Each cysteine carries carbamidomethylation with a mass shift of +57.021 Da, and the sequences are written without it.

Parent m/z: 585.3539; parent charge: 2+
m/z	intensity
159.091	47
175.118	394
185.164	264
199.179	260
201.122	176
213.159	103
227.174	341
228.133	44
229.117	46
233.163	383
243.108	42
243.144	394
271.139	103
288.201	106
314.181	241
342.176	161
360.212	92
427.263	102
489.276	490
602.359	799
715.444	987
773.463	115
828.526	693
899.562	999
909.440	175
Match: GGGVALLLSNLR
Certainty: about even, 50%
Could also be: GGGVALLLSNIR - about even, 50%
The I/L forms fit the peaks equally well.
Observed mass: 1168.693 Da
Matched peaks (best match): 175.118 [y1], 199.179 [int(LL-28)], 201.122 [int(LS)], 227.174 [int(LL)], 228.133 [int(NL)], 243.144 [a4], 271.139 [b4], 288.201 [y2], 314.181 [a5], 342.176 [b5], 489.276 [y4], 602.359 [y5], 715.444 [y6], 828.526 [y7], 899.562 [y8]

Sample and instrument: The sample: organism: Homo sapiens; material: dental calculus (ancient). Peptides were generated by digestion with trypsin. Instrument for these spectra: Q Exactive HF.